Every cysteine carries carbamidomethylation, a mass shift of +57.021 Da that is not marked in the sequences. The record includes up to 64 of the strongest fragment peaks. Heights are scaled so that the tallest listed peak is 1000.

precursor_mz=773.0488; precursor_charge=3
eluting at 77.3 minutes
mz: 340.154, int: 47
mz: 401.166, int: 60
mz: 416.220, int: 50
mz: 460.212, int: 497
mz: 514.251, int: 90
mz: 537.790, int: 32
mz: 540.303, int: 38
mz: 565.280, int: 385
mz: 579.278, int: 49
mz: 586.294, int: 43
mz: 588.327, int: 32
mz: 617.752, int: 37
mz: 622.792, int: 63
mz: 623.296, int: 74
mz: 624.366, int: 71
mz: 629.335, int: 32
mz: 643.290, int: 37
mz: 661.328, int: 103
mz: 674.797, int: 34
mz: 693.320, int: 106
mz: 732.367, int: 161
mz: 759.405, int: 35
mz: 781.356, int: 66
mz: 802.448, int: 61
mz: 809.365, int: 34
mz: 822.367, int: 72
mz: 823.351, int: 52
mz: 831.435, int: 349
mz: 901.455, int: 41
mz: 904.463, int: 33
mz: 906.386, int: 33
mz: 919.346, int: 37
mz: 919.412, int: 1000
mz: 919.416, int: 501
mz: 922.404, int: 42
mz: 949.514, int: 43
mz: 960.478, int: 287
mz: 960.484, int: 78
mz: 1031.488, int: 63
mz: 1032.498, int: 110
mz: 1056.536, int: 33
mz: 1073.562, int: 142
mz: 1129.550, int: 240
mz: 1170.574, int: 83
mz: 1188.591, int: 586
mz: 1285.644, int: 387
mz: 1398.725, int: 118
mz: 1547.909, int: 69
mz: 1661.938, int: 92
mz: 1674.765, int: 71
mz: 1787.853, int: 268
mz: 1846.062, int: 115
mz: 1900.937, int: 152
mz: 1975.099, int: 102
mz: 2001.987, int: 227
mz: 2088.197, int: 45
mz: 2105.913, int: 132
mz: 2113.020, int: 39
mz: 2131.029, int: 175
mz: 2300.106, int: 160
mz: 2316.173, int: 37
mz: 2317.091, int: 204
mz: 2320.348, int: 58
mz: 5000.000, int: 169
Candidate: FRELDAVELDPLPENICMR
How sure: 0.99
Molecular formula: C100H161N27O32S2 | Calculated monoisotopic mass: 2316.1242 Da | Error: +0.1 ppm | Precursor neutral mass: 2316.125 Da
Annotation: 919.41 (y7), 1188.59 (b10), 460.21 (y7^2), 1285.64 (b11), 565.28 (y9^2), 831.44 (b7), 960.48 (b8), 1129.55 (y9), 732.37 (b6), 1073.56 (b9), 1398.73 (b12), 1032.50 (y8), 693.32 (y5), 661.33 (b5), 1170.57 (b10-18), 623.30 (y10^2 13C), 822.37 (y6), 622.79 (y10^2), 416.22 (b7^2), 579.28 (y4), 1056.54 (b9-17)

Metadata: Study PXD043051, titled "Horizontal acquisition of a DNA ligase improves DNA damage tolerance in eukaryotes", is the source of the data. Sample organism: Adineta vaga. Experimental condition: material: whole animal soluble protein extract. Cleaved with trypsin. Mass spectrometer used: timsTOF Pro.